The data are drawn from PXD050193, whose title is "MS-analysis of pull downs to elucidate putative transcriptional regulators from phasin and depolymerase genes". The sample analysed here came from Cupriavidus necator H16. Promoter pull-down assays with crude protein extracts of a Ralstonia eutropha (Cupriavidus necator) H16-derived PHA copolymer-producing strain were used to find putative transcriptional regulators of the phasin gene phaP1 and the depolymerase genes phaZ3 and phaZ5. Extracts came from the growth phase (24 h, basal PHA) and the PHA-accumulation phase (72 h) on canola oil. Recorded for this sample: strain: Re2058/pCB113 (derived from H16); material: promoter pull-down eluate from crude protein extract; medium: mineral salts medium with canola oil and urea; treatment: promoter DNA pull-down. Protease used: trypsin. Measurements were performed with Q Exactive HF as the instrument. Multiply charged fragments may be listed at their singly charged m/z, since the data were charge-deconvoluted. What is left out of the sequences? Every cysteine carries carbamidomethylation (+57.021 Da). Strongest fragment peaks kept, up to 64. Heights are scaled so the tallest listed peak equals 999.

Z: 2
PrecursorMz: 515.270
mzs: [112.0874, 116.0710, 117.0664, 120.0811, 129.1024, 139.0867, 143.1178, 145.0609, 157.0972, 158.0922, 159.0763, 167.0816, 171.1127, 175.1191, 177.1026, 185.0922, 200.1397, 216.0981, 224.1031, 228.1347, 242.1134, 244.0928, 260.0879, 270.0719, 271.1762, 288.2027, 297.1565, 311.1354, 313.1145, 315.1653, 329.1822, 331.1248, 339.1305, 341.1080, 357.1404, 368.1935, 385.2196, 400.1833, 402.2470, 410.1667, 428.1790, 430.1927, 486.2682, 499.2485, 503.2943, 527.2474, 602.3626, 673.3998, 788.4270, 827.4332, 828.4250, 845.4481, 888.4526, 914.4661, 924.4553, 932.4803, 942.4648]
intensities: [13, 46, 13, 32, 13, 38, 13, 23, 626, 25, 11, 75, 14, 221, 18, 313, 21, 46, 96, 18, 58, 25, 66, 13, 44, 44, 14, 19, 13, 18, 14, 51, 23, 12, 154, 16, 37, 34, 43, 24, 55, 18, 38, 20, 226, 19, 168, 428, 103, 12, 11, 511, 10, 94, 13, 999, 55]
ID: PSGDAVTNIR [confident]
Monoisotopic mass: 1028.5251 Da | Backbone bonds with an ion: 9 of 9 | Measured neutral mass: 1028.525 Da | Order taken from the database: none
Peak labels: 175.1191 y1, 288.2027 y2, 402.2470 y3, 503.2943 y4, 602.3626 y5, 673.3998 y6, 788.4270 y7, 845.4481 y8, 932.4803 y9, 185.0922 b2, 242.1134 b3, 357.1404 b4, 428.1790 b5, 527.2474 b6, 158.0922 y1-NH3, 271.1762 y2-NH3, 385.2196 y3-NH3, 486.2682 y4-NH3, 827.4332 y8-H2O, 828.4250 y8-NH3, 914.4661 y9-H2O, 167.0816 b2-H2O, 224.1031 b3-H2O, 339.1305 b4-H2O, 410.1667 b5-H2O, 157.0972 a2, 400.1833 a5, 499.2485 a6, 117.0664 SG-CO internal, 143.1178 AV-CO internal, 145.0609 SG internal, 171.1127 AV internal, 200.1397 NI-CO internal, 216.0981 TN internal, 228.1347 NI internal, 244.0928 GDA internal, 260.0879 SGD internal, 297.1565 VTN-H2O internal, 315.1653 VTN internal, 329.1822 TNI internal, 331.1248 SGDA internal, 112.0874 imm. R-NH3